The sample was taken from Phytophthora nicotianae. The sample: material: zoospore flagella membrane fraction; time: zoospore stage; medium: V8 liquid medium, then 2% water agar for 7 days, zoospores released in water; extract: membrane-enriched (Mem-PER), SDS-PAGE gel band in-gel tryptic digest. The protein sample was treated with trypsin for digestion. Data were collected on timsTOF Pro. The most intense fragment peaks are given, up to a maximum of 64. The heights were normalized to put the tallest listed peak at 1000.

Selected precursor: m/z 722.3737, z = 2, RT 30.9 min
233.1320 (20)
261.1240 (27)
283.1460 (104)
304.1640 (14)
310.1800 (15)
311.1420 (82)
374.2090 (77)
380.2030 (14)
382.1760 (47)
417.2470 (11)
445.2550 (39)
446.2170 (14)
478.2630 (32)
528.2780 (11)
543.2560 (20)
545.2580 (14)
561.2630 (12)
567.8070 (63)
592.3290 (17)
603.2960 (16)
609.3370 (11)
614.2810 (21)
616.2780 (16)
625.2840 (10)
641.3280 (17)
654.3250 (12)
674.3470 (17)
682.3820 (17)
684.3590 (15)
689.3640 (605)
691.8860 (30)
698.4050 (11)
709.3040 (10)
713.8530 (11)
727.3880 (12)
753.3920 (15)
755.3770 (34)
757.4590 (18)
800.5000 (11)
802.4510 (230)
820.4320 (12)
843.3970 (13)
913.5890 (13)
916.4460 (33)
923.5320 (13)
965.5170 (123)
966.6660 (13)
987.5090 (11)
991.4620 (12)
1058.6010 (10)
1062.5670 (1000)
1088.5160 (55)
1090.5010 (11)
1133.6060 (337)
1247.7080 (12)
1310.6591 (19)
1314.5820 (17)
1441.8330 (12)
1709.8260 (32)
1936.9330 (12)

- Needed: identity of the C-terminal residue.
  Lysine, written K.

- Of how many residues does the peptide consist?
  12 residues long.

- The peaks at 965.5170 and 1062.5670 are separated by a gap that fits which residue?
  Gap of 97.0500 observed, consistent with residue mass 97.0528 for proline (P).

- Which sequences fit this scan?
  FYAPYIPNPAYK
Probability correct: 0.99

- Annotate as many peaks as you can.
  y2 (310.1800), y4 (478.2630), y6 (689.3640), y7 (802.4510), y8 (965.5170), y9 (1062.5670), y10 (1133.6060), b2 (311.1420), b3 (382.1760), b6 (755.3770), a2 (283.1460), a6 (727.3880), parent-NH3^2 (713.8530), internal PY-CO (233.1320), internal PY (261.1240), internal PYI (374.2090), internal PNPAY (543.2560)

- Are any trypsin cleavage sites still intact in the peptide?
  No missed sites.